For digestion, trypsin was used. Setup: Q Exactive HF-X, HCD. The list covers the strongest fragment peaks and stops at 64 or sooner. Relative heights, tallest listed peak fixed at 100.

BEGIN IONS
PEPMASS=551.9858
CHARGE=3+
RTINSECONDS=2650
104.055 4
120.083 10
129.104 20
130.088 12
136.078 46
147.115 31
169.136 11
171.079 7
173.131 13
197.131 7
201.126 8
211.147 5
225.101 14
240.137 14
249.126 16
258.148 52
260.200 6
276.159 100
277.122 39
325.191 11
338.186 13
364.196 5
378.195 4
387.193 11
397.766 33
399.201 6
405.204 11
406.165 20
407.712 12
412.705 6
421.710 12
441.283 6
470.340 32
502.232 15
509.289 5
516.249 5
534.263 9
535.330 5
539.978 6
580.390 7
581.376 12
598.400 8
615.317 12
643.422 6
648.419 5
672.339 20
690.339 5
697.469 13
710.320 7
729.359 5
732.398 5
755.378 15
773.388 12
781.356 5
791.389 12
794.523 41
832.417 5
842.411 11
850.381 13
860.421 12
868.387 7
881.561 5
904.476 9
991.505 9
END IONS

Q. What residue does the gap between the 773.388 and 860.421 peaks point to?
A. A residue mass of 87.032, that of serine (S), matches the observed gap of 87.033.

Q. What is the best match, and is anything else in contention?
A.
#1 TRDELGTSPVQPLIK | confident

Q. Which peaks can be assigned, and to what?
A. 129.104 [y1-H2O]; 130.088 [y1-NH3]; 147.115 [y1]; 260.200 [y2]; 325.191 [int PVQ]; 378.195 [b7-H2O++]; 387.193 [b7++]; 397.766 [y7++]; 421.710 [b8-H2O++]; 441.283 [y8++]; 470.340 [y4]; 502.232 [b4]; 535.330 [int PVQPL]; 581.376 [y5-NH3]; 598.400 [y5]; 615.317 [b5]; 648.419 [int PVQPLI]; 672.339 [b6]; 697.469 [y6]; 755.378 [b7-H2O]; 773.388 [b7]; 794.523 [y7]; 842.411 [b8-H2O]; 860.421 [b8]; 881.561 [y8]

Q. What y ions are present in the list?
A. y1, y2, y4, y5, y6, y7 and y8.